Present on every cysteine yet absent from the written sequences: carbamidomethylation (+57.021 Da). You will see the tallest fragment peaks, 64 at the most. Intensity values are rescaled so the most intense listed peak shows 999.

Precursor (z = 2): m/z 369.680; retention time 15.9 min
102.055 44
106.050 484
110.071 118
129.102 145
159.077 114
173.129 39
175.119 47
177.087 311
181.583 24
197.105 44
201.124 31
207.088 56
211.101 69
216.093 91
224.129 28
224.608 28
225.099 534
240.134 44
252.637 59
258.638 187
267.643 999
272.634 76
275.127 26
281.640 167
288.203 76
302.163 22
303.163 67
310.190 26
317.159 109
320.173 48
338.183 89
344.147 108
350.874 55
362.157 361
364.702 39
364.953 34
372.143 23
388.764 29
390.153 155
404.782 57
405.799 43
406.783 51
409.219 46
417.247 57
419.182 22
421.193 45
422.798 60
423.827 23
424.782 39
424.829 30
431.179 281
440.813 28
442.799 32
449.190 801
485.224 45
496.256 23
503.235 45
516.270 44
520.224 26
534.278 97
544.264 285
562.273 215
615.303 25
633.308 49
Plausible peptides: {"SHHSLAS": "high"}
Modifications: none
Formula: C30H47N11O11
Explained intensity: 63%
Cleavages seen: 5 of 6
Ion assignments:
- 106.050: y1
- 177.087: y2
- 225.099: b2
- 362.157: b3
- 449.190: b4
- 562.273: b5
- 281.640: b5^2+
- 633.308: b6
- 317.159: b6^2+
- 159.077: y2-18
- 496.256: y5-18
- 207.088: b2-18
- 344.147: b3-18
- 431.179: b4-18
- 216.093: b4-18^2+
- 544.264: b5-18
- 272.634: b5-18^2+
- 615.303: b6-18
- 197.105: a2
- 421.193: a4
- 534.278: a5
- 173.129: internal SL-28
- 201.124: internal SL
- 275.127: internal HH
- 320.173: internal HSL-18
- 338.183: internal HSL
- 409.219: internal HSLA
- 110.071: H immonium

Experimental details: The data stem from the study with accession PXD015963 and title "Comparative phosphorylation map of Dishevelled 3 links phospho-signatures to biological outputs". Biological source: Homo sapiens. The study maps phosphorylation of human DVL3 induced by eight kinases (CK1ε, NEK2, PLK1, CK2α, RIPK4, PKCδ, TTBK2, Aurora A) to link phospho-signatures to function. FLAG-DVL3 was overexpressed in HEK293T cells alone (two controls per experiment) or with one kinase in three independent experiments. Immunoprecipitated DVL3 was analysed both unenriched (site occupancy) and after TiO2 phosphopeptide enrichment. Recorded for this sample: strain: HEK293T; material: cells, anti-FLAG immunoprecipitate (DVL3 gel band); genotype: FLAG-DVL3 overexpression; treatment: Aurora A co-expression; extract: unenriched digest. The protein sample was treated with trypsin for digestion. Spectra from LTQ Orbitrap Elite, fragmentation method HCD.